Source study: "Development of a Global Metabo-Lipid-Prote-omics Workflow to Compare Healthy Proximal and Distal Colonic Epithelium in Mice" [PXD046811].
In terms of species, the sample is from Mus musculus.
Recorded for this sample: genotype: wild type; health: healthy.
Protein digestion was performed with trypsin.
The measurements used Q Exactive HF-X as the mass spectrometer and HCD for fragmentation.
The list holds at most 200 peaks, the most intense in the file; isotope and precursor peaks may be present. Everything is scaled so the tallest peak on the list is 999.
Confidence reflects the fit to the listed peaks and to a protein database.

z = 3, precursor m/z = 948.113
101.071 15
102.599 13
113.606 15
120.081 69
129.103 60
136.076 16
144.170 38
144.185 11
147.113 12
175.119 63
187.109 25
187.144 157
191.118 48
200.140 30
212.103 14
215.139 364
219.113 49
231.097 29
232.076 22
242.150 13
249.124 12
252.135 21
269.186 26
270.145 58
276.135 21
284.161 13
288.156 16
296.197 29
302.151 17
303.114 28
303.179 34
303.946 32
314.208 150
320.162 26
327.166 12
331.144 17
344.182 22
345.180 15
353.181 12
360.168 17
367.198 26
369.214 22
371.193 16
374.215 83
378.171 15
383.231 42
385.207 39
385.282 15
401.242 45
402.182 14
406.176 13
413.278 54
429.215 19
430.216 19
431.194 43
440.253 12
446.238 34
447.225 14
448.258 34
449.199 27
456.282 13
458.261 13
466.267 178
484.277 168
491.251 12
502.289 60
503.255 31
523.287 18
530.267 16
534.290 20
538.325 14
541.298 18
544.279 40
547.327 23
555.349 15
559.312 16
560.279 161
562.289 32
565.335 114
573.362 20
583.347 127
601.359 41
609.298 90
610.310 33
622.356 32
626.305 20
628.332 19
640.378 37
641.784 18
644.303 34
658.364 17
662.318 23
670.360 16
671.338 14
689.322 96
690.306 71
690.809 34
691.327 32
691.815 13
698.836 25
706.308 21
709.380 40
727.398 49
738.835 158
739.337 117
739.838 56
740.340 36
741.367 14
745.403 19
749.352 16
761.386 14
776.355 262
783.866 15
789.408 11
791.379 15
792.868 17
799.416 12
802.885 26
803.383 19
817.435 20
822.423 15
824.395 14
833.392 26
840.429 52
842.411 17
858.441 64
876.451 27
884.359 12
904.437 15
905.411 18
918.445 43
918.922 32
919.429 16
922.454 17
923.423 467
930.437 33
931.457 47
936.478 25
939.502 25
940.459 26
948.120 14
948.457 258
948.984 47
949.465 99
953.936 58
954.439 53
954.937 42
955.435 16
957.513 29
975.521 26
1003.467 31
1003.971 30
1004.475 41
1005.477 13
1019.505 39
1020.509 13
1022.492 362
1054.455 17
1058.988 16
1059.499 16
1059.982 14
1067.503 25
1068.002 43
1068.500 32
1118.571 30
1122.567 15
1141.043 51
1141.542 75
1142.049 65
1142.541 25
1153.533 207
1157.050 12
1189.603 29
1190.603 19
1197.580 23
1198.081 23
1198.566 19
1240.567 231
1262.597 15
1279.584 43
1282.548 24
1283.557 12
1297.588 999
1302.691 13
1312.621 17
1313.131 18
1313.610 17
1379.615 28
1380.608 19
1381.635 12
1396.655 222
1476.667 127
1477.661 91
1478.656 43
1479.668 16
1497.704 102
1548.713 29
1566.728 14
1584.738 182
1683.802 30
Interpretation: AFTELFQVAC(cam)AKPPPMGLC(cam)DYPSSR, probability 0.90
Mods: carbamidomethylation on C10 and carbamidomethylation on C19
Explained intensity: 22%
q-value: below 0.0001
Observed mass: 2841.317 Da
Assigned peaks:
- 101.071: Q immonium
- 120.081: F immonium
- 136.076: Y immonium
- 175.119: y1+
- 191.118: a2+
- 219.113: b2+
- 302.151: b3-H2O+
- 320.162: b3+
- 429.215: y4-NH3+
- 431.194: b4-H2O+
- 446.238: y4+
- 449.199: b4+
- 534.290: a5+
- 544.279: b5-H2O+
- 562.289: b5+
- 609.298: y5+
- 641.784: y11++
- 690.306: y12++
- 690.809: y12++ isotope
- 706.308: y6-H2O+
- 738.835: y13++
- 739.337: y13++ isotope
- 739.838: y13++ 2nd isotope
- 740.340: y13++ 3rd isotope
- 802.885: y14++
- 803.383: y14++ isotope
- 884.359: y7+
- 936.478: b8+
- 948.120: p+++
- 953.936: y17++
- 954.439: y17++ isotope
- 954.937: y17++ 2nd isotope
- 955.435: y17++ 3rd isotope
- 1003.467: y18++
- 1003.971: y18++ isotope
- 1004.475: y18++ 2nd isotope
- 1054.455: y9+
- 1058.988: y19-NH3++
- 1059.499: y19-NH3++ isotope
- 1067.503: y19++
- 1068.002: y19++ isotope
- 1068.500: y19++ 2nd isotope
- 1141.043: y20++
- 1141.542: y20++ isotope
- 1142.049: y20++ 2nd isotope
- 1197.580: y21++
- 1198.081: y21++ isotope
- 1282.548: y11+
- 1283.557: y11+ isotope
- 1312.621: y23++
- 1313.131: y23++ isotope
- 1379.615: y12+
- 1380.608: y12+ isotope
- 1476.667: y13+
- 1477.661: y13+ isotope
- 1478.656: y13+ 2nd isotope
- 1479.668: y13+ 3rd isotope